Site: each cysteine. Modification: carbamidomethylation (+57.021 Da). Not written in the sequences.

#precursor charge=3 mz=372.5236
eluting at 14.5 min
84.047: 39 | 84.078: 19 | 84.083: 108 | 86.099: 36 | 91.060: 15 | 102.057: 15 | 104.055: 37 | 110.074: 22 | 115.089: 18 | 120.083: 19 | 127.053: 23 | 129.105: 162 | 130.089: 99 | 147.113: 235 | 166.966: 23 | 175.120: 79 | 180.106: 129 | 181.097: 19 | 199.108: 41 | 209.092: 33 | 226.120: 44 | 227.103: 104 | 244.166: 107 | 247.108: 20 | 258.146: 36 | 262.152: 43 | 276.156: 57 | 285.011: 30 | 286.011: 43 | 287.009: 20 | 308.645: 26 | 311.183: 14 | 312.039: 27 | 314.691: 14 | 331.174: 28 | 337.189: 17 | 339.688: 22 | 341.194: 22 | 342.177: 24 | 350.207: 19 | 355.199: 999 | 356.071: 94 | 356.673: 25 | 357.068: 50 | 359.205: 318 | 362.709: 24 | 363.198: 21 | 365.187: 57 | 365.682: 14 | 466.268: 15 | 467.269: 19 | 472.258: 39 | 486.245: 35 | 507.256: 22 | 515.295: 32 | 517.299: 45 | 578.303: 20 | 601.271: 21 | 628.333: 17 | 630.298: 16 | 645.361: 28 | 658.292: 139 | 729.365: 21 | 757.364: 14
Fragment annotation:
m/z 175.120: y1 +R
m/z 262.152: y2 +S
m/z 359.205: y3 +P
m/z 180.106: y3^2
m/z 515.295: y5 +GV
m/z 337.189: y7^2 +SA
m/z 472.258: y9^2 +NR
m/z 601.271: b6
m/z 658.292: b7 +G
m/z 757.364: b8 +V
m/z 341.194: y3-18
m/z 342.177: y3-17
m/z 630.298: a7
m/z 729.365: a8
Likeliest peptide: GDNRSAGVPSR
Assignment confidence: 99%
Molecular formula: C43H74N18O17
Error: +0.9 ppm
Observed mass: 1114.549 Da
Order not shown by the fragments: G1-D2, N3-R4, S5-A6

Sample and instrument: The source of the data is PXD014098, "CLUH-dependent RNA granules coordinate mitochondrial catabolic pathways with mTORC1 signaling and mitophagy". The origin of the sample is Mus musculus. Recorded for this sample: material: primary hepatocytes; genotype: liver-specific Cluh knockout. The protein sample was treated with trypsin for digestion. Acquisition: HCD on Q Exactive.